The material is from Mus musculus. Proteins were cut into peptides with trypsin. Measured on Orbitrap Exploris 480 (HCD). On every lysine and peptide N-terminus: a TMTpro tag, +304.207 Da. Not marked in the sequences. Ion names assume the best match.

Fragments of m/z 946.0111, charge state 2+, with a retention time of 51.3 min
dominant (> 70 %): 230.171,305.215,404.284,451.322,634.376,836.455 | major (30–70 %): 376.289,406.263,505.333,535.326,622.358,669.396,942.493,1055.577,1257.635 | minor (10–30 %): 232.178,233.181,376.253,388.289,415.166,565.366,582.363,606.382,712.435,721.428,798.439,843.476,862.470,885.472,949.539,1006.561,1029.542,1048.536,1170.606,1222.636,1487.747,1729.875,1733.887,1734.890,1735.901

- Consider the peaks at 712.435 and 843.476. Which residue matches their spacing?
  For a gap of 131.041, the match is methionine (M), with residue mass 131.040.

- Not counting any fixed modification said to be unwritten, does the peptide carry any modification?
  No, nothing to report.

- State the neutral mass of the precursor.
  The m/z less the proton mass (1.00728), all multiplied by 2, is 1890.008 Da.

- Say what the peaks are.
  451.32 y1; 565.37 y2; 712.44 y3; 843.48 y4; 1029.54 y6; 1257.64 y8; 406.26 b1; 505.33 b2; 634.38 b3; 862.47 b5; 1048.54 b7; 606.38 a3; 415.17 int EPMG; 305.22 whole tag

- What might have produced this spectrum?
  TVEPMGEMFNK [99%]

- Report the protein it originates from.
  Apolipoprotein A-IV (Apoa4, P06728), residues 306 to 316.